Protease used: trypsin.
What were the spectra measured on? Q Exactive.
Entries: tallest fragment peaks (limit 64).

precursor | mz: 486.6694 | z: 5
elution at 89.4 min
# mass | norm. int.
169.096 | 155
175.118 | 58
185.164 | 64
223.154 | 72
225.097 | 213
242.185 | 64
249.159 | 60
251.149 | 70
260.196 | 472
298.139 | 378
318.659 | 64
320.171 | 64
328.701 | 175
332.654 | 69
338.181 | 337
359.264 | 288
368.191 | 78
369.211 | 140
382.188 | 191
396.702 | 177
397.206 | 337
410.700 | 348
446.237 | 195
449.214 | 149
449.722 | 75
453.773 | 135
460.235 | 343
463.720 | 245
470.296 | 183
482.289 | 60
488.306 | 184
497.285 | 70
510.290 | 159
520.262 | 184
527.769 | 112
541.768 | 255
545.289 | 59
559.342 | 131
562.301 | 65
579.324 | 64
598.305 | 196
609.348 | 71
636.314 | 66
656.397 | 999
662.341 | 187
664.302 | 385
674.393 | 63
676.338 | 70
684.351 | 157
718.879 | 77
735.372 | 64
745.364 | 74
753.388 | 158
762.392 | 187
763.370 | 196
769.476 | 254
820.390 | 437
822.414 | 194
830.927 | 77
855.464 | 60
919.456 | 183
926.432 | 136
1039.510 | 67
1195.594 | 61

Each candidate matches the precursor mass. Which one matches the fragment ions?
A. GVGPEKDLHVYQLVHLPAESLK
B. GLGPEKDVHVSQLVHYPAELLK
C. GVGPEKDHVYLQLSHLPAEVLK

It is C, GVGPEKDHVYLQLSHLPAEVLK.

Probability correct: 0.99
Explained peaks: 169.096 (internal PA), 223.154 (internal HL-CO), 225.097 (internal SH), 242.185 (y2-H2O), 251.149 (internal HL), 260.196 (y2), 298.139 (internal PAE), 320.171 (internal LSH-H2O), 328.701 (y6 2+), 338.181 (internal LSH), 359.264 (y3), 397.206 (internal PAEV), 410.700 (b8 2+), 453.773 (y8 2+), 460.235 (b9 2+), 470.296 (y4-H2O), 488.306 (y4), 497.285 (y9 2+), 510.290 (internal PAEVL), 541.768 (b10 2+), 559.342 (y5), 598.305 (b11 2+), 609.348 (y11-NH3 2+), 656.397 (y6), 662.341 (b12 2+), 674.393 (y12 2+), 718.879 (b13 2+), 753.388 (b14-H2O 2+), 762.392 (b14 2+), 769.476 (y7), 820.390 (b8), 822.414 (b15-NH3 2+), 830.927 (b15 2+), 919.456 (b9), 1195.594 (b11)